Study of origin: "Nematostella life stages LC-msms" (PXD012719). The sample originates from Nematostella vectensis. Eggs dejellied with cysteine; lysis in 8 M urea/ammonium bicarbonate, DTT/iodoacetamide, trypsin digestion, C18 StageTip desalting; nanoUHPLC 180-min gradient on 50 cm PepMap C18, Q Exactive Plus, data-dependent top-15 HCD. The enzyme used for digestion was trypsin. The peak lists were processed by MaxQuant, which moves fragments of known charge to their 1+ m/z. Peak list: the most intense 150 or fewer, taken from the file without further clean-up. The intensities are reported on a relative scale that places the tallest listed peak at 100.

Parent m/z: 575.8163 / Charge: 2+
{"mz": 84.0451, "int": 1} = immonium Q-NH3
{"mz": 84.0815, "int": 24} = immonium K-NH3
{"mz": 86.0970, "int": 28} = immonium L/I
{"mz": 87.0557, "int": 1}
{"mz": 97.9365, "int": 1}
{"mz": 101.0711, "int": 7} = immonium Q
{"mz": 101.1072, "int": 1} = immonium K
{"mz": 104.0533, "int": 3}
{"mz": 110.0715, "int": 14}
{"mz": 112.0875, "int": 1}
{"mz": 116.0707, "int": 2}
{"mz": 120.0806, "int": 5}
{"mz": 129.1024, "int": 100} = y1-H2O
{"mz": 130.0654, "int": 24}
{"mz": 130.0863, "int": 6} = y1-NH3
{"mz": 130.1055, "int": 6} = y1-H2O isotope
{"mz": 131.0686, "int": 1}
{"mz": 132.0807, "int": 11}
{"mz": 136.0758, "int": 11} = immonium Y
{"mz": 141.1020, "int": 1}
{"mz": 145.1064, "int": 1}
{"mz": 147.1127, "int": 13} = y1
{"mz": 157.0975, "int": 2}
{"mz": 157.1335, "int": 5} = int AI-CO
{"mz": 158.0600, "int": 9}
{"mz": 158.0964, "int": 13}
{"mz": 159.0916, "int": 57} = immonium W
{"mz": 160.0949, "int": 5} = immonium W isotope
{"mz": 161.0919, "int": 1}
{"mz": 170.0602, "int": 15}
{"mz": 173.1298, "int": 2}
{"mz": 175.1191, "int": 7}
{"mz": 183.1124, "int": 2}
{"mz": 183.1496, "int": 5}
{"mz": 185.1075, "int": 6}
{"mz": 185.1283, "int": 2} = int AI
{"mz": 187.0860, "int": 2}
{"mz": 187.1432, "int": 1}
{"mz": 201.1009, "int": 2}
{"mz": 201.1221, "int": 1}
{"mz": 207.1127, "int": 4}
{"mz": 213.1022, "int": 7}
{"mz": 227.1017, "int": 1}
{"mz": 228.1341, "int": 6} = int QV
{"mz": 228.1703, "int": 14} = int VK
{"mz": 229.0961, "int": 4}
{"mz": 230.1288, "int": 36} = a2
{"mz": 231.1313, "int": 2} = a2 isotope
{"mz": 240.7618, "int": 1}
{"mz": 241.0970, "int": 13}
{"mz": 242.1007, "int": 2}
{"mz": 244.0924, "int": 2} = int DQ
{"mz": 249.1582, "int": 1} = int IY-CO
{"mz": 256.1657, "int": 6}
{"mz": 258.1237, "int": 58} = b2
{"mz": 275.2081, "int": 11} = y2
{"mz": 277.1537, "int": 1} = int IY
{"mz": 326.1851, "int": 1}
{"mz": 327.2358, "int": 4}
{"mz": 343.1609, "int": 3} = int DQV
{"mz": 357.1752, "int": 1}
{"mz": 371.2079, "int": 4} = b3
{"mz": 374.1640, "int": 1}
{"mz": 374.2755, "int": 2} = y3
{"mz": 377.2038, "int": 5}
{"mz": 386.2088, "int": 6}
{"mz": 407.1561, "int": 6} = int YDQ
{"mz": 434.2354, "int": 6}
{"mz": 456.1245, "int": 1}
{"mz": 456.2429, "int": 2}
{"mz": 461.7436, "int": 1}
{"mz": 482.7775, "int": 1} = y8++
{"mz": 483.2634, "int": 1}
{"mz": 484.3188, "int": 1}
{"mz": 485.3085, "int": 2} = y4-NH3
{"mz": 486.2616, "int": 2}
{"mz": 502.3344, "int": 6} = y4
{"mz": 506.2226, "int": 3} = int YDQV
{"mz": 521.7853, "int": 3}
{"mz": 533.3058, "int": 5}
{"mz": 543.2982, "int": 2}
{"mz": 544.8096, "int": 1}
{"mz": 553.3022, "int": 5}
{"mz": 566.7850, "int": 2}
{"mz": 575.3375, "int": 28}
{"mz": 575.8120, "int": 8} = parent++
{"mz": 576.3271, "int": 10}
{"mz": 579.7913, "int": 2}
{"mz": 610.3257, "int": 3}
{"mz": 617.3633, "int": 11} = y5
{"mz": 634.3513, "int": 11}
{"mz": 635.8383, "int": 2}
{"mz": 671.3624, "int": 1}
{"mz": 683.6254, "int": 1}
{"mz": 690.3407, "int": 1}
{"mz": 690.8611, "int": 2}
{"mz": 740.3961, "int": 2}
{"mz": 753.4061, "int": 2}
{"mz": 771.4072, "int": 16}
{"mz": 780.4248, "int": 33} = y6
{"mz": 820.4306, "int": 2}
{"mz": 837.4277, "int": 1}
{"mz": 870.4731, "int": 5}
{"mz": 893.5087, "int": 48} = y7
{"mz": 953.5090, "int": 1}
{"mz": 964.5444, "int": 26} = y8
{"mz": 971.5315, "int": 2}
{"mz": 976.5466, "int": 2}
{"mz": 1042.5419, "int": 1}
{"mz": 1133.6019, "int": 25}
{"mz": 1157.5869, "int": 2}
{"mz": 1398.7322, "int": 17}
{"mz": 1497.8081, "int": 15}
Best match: WAIYDQVKK - 0.99
Modifications: none | Elemental formula: C55H83N13O14 | Monoisotopic mass: 1149.6182 Da | Precursor error: -0.2 ppm | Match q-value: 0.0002 | Stretches of unproven order: none